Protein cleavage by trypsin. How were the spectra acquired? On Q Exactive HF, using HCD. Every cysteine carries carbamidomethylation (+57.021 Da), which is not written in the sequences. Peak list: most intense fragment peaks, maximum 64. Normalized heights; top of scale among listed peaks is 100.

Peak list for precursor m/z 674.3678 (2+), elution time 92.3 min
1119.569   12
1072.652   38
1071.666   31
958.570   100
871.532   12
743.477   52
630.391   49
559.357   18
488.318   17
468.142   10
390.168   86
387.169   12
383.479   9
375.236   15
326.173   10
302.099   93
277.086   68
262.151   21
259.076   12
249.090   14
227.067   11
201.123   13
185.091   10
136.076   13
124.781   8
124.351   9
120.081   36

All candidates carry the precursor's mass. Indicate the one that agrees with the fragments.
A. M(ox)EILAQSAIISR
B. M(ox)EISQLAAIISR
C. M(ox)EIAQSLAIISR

B (M(ox)EISQLAAIISR). Matched b and y ion counts: 8 for A, 11 for B and 8 for C.

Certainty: very strong
Peak annotations: 958.570 y9+, 390.168 b3+, 277.086 b2+, 743.477 y7+, 630.391 y6+, 1071.666 y10+, 262.151 y2+, 559.357 y5+, 488.318 y4+, 375.236 y3+, 249.090 a2+, 201.123 internal IS, 259.076 b2-H2O+, 871.532 y8+, 326.173 b3-CH4SO+